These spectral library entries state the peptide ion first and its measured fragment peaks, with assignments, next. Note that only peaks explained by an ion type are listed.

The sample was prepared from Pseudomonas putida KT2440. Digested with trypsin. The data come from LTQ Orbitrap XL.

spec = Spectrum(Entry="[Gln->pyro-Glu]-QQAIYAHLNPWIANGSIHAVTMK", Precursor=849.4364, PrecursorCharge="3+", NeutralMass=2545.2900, masses=[240.097, 256.144, 284.139, 311.136, 379.199, 396.223, 424.218, 549.305, 686.365, 795.387, 908.462, 943.506, 1022.502, 1057.547, 1128.584, 1241.669, 1305.635], heights=[7, 21, 18, 32, 3, 19, 28, 3, 8, 3, 10, 17, 100, 27, 57, 16, 22], label=["b2", "int(PW-CO)", "int(PW)", "b3", "y3", "a4", "b4", "y5", "y6", "b7", "b8", "y9", "b9", "y10", "y11", "y12", "b11"])
Confidence: 99%

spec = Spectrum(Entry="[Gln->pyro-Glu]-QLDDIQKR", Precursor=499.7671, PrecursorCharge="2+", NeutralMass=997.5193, masses=[84.081, 86.097, 175.119, 197.128, 225.123, 272.682, 303.213, 330.195, 387.708, 431.274, 455.178, 544.357, 774.404], heights=[16, 100, 54, 31, 12, 7, 13, 20, 20, 34, 18, 14, 3], label=["K-NH3 immonium", "L/I immonium", "y1", "a2", "b2", "y4++", "y2", "y5++", "y6++", "y3", "b4", "y4", "y6"])
Confidence: 99%